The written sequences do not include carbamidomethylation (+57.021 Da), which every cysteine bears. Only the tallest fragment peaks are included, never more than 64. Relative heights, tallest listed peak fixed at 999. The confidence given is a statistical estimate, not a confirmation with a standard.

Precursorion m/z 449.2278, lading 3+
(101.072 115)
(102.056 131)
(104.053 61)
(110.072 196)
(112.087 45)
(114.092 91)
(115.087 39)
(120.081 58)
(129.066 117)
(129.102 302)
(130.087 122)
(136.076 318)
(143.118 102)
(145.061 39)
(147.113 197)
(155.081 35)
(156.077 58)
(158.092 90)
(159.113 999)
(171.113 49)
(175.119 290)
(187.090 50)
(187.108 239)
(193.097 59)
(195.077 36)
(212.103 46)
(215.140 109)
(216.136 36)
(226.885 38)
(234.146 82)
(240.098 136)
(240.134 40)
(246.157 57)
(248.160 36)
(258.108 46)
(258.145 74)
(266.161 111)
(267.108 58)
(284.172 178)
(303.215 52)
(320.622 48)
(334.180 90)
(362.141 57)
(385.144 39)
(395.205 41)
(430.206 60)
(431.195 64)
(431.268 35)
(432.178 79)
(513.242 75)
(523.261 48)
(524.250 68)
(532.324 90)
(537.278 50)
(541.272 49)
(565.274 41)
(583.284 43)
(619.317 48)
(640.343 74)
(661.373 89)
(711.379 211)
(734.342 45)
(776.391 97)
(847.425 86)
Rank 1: LEQQADETQKR
Conf.: highly likely
PTMs: none
Elemental formula: C54H92N18O22
Theoretical neutral mass: 1344.6634 Da
Cleavages seen: 7 of 10
From protein: CDK5RAP3 protein homolog (CG30291, Q95SK3)
Position in protein: 135-145
Organism: Drosophila melanogaster
Measured neutral mass: 1344.662 Da
Order not shown by the fragments: L1-Q4
Ion assignments:
175.119 → y1
303.215 → y2
431.268 → y3
216.136 → y3^2
532.324 → y4
661.373 → y5
776.391 → y6
847.425 → y7
158.092 → y1-17
215.140 → a2
101.072 → imm Q
102.056 → imm E
112.087 → imm R-17

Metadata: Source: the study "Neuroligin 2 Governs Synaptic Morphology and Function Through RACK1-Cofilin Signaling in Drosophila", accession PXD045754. The sample was obtained from Drosophila melanogaster. Experimental condition: extract: affinity pull-down. Proteins were cut into peptides with trypsin. Run on Q Exactive, fragmented with HCD.